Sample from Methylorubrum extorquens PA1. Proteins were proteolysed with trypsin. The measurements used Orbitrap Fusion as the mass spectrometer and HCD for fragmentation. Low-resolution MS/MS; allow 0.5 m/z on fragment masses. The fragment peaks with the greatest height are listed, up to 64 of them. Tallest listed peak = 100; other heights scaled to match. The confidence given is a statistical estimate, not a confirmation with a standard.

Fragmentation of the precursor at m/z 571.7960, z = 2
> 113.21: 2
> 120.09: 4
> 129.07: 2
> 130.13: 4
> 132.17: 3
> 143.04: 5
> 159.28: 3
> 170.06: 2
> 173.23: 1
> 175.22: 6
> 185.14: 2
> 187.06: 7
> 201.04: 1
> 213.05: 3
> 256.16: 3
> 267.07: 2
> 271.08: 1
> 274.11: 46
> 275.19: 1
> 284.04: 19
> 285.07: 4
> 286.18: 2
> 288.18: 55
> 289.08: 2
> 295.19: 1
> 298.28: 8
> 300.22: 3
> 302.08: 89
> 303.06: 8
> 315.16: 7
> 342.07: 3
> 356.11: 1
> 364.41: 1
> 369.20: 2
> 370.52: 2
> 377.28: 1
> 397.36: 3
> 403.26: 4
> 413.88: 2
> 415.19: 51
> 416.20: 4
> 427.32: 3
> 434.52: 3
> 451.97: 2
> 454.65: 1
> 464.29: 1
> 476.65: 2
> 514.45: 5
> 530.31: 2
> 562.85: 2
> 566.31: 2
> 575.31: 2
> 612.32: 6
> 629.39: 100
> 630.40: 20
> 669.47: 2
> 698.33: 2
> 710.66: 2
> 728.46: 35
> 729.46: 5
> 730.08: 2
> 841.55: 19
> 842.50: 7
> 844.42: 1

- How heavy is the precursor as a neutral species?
  Neutral mass = 2 × (m/z − 1.00728) = 1141.577 Da.

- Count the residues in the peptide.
  It has 9 residues.

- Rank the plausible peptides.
  DWLVPEDIR - 0.99

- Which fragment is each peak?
  159.28 W immonium | 175.22 y1 | 274.11 a2 | 284.04 b2-H2O | 288.18 y2 | 302.08 b2 | 397.36 b3-H2O | 403.26 y3 | 415.19 b3 | 416.20 b3 isotope | 612.32 y5-NH3 | 629.39 y5 | 630.40 y5 isotope | 728.46 y6 | 729.46 y6 isotope | 841.55 y7 | 842.50 y7 isotope

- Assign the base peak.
  The peak at m/z 629.39 is y5: the last 5 residues (PEDIR), charge 1+.

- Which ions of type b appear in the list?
  b2 and b3.

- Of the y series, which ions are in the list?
  y1, y2, y3, y5, y6 and y7.